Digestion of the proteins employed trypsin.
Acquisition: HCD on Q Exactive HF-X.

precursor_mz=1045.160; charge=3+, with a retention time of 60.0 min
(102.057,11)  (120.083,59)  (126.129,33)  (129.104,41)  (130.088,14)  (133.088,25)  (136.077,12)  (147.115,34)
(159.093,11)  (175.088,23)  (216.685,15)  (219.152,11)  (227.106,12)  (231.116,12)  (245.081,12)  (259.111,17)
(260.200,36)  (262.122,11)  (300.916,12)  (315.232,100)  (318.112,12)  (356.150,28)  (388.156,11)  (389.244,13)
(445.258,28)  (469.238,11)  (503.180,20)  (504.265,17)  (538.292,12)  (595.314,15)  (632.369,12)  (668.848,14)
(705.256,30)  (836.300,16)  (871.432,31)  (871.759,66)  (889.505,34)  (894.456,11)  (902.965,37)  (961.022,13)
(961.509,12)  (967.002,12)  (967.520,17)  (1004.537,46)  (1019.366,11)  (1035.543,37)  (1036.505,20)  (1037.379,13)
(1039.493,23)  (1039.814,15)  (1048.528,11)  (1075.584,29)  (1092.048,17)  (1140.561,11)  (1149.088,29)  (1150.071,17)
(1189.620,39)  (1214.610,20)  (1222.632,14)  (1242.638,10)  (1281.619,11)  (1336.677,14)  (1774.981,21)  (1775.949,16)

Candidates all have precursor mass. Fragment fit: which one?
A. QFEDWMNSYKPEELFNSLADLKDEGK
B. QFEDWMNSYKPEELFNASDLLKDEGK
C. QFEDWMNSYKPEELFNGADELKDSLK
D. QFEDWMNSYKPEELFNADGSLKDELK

Candidate D: QFEDWMNSYKPEELFNADGSLKDELK.

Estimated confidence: 0.90
Assignments:
* 147.115 = y1
* 260.200 = y2
* 389.244 = y3
* 504.265 = y4
* 632.369 = y5
* 889.505 = y8
* 445.258 = y8(2+)
* 1004.537 = y9
* 1075.584 = y10
* 538.292 = y10(2+)
* 1189.620 = y11
* 595.314 = y11(2+)
* 1336.677 = y12
* 668.848 = y12(2+)
* 902.965 = y16(2+)
* 967.002 = y17(2+)
* 1048.528 = y18(2+)
* 1092.048 = y19(2+)
* 1149.088 = y20(2+)
* 1214.610 = y21(2+)
* 129.104 = y1-H2O
* 130.088 = y1-NH3
* 894.456 = y16-NH3(2+)
* 1140.561 = y20-NH3(2+)
* 259.111 = b2-NH3
* 388.156 = b3-NH3
* 503.180 = b4-NH3
* 1039.493 = precursor-NH3(3+)
* 227.106 = PE internal
* 245.081 = ED internal
* 262.122 = FN internal
* 356.150 = PEE internal
* 469.238 = PEEL internal
* 102.057 = immonium E
* 120.083 = immonium F
* 136.077 = immonium Y
* 159.093 = immonium W